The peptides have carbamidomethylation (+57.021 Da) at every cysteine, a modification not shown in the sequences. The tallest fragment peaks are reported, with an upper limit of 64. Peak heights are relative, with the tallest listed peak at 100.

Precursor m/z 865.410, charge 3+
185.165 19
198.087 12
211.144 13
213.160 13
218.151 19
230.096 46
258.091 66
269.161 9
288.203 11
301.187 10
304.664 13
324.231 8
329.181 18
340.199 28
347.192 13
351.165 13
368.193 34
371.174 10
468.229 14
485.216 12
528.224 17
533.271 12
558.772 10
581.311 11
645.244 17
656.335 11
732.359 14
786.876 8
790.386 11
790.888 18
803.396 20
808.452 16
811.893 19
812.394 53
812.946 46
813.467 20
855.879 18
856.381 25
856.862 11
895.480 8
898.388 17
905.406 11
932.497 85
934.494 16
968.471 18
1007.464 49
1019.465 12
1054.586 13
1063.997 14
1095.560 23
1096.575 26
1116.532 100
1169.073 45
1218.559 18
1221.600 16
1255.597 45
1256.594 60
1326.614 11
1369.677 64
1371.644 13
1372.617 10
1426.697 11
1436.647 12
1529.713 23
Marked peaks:
732.359	y8
803.396	y9 +A
1019.465	y11 +SE
1116.532	y12 +P
558.772	y12²⁺
1369.677	y15 +PGV
1529.713	y16 +C
1007.464	y20²⁺
1063.997	y21²⁺ +L
1169.073	y23²⁺ +PL
258.091	b2 +PC
468.229	b4 +PL
581.311	b5 +L
533.271	b9²⁺
1255.597	y14-NH3
230.096	a2
324.231	internal PLL
371.174	internal CPL
485.216	internal PSYH
645.244	internal PSYHC
1256.594	y14-NH3 iso1
Best match: PCPLLPSYHCPGVPSEASAGSGTPR, very likely, 90%
Formula: C111H172N32O36S2
Calculated monoisotopic mass: 2593.2053 Da
Bonds covered: 9 of 24
Protein match: Prolyl hydroxylase EGLN2 (EGLN2, Q96KS0)
Residues: 41-65
Organism: Homo sapiens
Peptide ends: one end was not made by the enzyme
Order not fixed by the main ion series: P1-C2, P3-L4, P6-H9, P11-V13, S15-E16, S18-R25

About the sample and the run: The sample was prepared from Homo sapiens. Recorded for this sample: material: cell lysate GST pull-down; extract: GST affinity purification, tryptic peptides. Digestion of the proteins employed trypsin. How were the spectra acquired? On Q Exactive, using HCD.